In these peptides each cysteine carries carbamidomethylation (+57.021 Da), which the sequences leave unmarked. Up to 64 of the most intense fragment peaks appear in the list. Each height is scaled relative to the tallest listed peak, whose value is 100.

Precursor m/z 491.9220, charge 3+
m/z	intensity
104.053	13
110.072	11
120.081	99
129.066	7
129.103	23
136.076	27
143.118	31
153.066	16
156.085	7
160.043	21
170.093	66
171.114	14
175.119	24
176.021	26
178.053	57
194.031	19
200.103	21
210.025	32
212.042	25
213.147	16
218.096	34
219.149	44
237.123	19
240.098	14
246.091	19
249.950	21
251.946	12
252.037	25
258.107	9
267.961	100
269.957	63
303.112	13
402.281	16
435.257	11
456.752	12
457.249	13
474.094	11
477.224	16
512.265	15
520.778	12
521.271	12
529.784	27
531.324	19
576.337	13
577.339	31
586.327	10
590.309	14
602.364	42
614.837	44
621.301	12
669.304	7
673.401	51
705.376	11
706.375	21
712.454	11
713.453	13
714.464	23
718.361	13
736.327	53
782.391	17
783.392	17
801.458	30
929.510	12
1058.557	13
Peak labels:
* 673.401 = y6
* 614.837 = y11^2
* 602.364 = y5
* 218.096 = a2
* 801.458 = y7
* 529.784 = y9^2
* 129.103 = y1-H2O
* 531.324 = y4
* 246.091 = b2
* 402.281 = y3
* 1058.557 = y9
* 104.053 = immonium M
* 457.249 = y8-NH3^2 iso1
* 303.112 = b3
* 929.510 = y8
* 456.752 = y8-NH3^2
* 520.778 = y9-H2O^2
* 521.271 = y9-NH3^2
* 586.327 = y10^2
Putative peptide: NMGIEQQAAEVRK
P(correct): 99%
Mods: none
Formula: C60H104N20O21S
Theoretical neutral mass: 1472.7406 Da
Precursor error: +2.4 ppm
Backbone bonds with an ion: 9 of 12
Source protein: Inosine-5'-monophosphate dehydrogenase (guaB, Q9HXM5)
Location: 73-85
Protein's organism: Pseudomonas aeruginosa

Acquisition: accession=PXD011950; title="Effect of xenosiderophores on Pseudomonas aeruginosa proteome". The sample is from Pseudomonas aeruginosa PAO1. The sample: strain: PAO1; material: cell lysate; medium: iron-starvation medium. Digestion: trypsin. The instrument used was Q Exactive.